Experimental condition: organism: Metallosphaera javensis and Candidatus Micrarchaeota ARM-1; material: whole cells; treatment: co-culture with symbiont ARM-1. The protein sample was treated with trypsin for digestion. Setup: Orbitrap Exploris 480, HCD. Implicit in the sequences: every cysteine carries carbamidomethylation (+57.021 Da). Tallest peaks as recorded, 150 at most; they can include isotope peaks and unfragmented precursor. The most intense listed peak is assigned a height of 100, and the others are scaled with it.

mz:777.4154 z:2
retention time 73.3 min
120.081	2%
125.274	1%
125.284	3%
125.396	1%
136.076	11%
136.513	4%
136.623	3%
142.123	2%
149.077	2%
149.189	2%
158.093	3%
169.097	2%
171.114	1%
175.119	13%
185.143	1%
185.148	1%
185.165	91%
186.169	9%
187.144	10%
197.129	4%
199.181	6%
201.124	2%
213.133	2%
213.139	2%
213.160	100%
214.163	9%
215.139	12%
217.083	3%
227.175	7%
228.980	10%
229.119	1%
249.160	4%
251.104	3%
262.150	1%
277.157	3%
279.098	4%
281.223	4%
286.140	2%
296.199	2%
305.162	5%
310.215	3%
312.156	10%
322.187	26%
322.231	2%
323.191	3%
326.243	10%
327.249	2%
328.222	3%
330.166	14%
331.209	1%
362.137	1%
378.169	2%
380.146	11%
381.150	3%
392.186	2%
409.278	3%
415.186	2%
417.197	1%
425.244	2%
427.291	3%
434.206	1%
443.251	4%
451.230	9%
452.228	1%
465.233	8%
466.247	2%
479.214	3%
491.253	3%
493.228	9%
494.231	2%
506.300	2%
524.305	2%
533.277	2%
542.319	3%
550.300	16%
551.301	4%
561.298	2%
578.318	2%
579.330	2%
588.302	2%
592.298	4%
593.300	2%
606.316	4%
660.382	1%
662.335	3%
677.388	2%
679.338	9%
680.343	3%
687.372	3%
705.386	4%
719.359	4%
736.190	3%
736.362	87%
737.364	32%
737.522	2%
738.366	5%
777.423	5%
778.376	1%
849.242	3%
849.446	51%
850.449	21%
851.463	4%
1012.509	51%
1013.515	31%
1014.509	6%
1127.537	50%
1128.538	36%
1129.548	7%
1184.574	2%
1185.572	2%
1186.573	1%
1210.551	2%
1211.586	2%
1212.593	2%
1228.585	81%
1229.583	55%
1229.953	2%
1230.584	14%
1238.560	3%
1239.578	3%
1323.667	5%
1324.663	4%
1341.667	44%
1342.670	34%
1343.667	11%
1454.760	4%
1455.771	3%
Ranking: {"VLLTDYIGEVEFR": "99%"}
Share of listed intensity explained: 89%; Measured neutral mass: 1552.816 Da; Residues whose order the peaks leave open: none
Assigned peaks: 175.119 [y1 +R], 322.187 [y2 +F], 451.230 [y3 +E], 550.300 [y4 +V], 679.338 [y5 +E], 736.362 [y6 +G], 849.446 [y7 +I], 1012.509 [y8 +Y], 1127.537 [y9 +D], 1228.585 [y10 +T], 1341.667 [y11 +L], 1454.760 [y12 +L], 213.160 [b2 +VL], 326.243 [b3 +L], 427.291 [b4 +T], 542.319 [b5 +D], 705.386 [b6 +Y], 158.093 [y1-NH3], 305.162 [y2-NH3], 434.206 [y3-NH3], 533.277 [y4-NH3], 1323.667 [y11-H2O], 662.335 [y11-H2O(2+)], 409.278 [b4-H2O], 524.305 [b5-H2O], 687.372 [b6-H2O], 185.165 [a2], 677.388 [a6], 171.114 [int IG], 187.144 [int LT-CO], 197.129 [int LT-H2O], 199.181 [int LL-CO], 201.124 [int EV-CO], 215.139 [int LT], 217.083 [int TD], 227.175 [int LL], 229.119 [int EV], 249.160 [int YI-CO], 251.104 [int DY-CO], 277.157 [int YI], 279.098 [int DY], 286.140 [int GEV], 310.215 [int LLT-H2O], 312.156 [int LTD-H2O], 328.222 [int LLT], 330.166 [int LTD], 362.137 [int TDY-H2O], 380.146 [int TDY], 415.186 [int GEVE], 443.251 [int LLTD], 493.228 [int LTDY], 120.081 [Imm-F], 136.076 [Imm-Y], 186.169 [a2 13C], 214.163 [b2 13C], 323.191 [y2 13C], 327.249 [b3 13C], 381.150 [int TDY 13C], 494.231 [int LTDY 13C], 551.301 [y4 13C], 680.343 [y5 13C], 737.364 [y6 13C], 738.366 [y6 13C2], 850.449 [y7 13C], 1013.515 [y8 13C], 1128.538 [y9 13C], 1129.548 [y9 13C2], 1229.583 [y10 13C], 1230.584 [y10 13C2], 1324.663 [y11-H2O 13C], 1342.670 [y11 13C], 1343.667 [y11 13C2], 1455.771 [y12 13C]